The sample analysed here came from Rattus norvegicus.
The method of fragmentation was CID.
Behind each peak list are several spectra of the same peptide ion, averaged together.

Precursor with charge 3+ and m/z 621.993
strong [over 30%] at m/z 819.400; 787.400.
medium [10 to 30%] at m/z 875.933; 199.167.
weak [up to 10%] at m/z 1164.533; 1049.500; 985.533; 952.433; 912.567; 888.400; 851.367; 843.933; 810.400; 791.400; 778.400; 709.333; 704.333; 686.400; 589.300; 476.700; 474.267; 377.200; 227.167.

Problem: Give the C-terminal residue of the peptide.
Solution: That is arginine (R).

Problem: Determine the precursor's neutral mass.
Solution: The value is 1862.957 Da, the product of (m/z − 1.00728) and 3.

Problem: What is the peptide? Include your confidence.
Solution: LIGYRPLVTM[+15.9949]DDAVER - very high, 99%

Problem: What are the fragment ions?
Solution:
m/z 227.167: b(2)
m/z 474.267: y(4)
m/z 476.700: y(8)^2
m/z 589.300: y(5)
m/z 704.333: y(6)
m/z 709.333: y(12)^2
m/z 787.400: y(14)-64^2
m/z 810.400: y(14)-18^2
m/z 819.400: y(14)^2
m/z 843.933: y(15)-64^2
m/z 851.367: y(7)
m/z 875.933: y(15)^2
m/z 888.400: y(8)-64
m/z 912.567: b(8)
m/z 952.433: y(8)
m/z 1164.533: y(10)

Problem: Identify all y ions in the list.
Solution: y4, y5, y6, y7, y8, y10, y12, y14 and y15.

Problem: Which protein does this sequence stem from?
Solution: Sterol-4-alpha-carboxylate 3-dehydrogenase, decarboxylating (Nsdhl, Q5PPL3), residues 335 to 350.

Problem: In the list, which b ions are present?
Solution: b2 and b8.